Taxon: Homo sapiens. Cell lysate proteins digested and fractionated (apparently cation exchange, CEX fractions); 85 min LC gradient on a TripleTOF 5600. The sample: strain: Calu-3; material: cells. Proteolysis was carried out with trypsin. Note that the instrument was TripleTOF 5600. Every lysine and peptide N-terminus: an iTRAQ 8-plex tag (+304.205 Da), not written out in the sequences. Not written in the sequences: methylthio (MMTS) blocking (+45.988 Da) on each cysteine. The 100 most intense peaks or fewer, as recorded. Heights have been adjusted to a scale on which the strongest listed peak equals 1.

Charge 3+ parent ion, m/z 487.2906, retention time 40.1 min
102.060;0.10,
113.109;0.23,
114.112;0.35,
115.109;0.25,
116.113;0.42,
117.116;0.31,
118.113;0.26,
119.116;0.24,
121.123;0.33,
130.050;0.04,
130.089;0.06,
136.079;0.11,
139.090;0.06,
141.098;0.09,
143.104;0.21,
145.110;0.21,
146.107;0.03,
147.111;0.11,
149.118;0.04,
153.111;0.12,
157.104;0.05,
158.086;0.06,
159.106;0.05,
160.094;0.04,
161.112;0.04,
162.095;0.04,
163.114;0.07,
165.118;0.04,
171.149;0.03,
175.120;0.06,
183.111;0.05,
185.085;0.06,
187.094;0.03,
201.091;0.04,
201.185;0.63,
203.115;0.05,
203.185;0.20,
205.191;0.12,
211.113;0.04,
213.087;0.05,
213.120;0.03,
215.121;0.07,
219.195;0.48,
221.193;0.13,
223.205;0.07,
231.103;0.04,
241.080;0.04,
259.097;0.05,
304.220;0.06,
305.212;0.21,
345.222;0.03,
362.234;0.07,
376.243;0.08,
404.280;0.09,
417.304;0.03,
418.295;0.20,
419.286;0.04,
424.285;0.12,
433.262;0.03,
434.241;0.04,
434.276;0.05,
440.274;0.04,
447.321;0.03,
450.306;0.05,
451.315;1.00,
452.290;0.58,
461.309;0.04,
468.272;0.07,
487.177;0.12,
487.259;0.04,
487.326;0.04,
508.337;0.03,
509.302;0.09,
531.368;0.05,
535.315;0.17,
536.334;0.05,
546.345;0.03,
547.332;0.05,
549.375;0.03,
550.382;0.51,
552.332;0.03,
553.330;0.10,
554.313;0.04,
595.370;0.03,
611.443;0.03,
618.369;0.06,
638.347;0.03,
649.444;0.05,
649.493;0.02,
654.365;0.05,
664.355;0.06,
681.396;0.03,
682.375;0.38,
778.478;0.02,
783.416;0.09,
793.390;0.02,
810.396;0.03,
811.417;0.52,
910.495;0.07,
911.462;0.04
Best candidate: FTEEVVK (confident, 99%)
Elemental formula: C53[13C]14H110N14[15N]2O19
Error: -3.0 ppm
Backbone bonds with an ion: 6 of 6
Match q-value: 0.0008
Source protein: 4-trimethylaminobutyraldehyde dehydrogenase (ALDH9A1, P49189)
Measured neutral mass: 1458.850 Da
Order taken from the database: none
Fragment annotation:
451.315 → y1
452.290 → b1
811.417 → b4
550.382 → y2
116.113 → tag reporter
682.375 → b3
114.112 → tag reporter
117.116 → tag reporter
118.113 → tag reporter
115.109 → tag reporter
119.116 → tag reporter
113.109 → tag reporter
305.212 → cleaved tag
535.315 → b2-H2O
424.285 → a1
553.330 → b2
783.416 → a4
910.495 → b5
664.355 → b3-H2O
654.365 → a3
649.444 → y3
793.390 → b4-H2O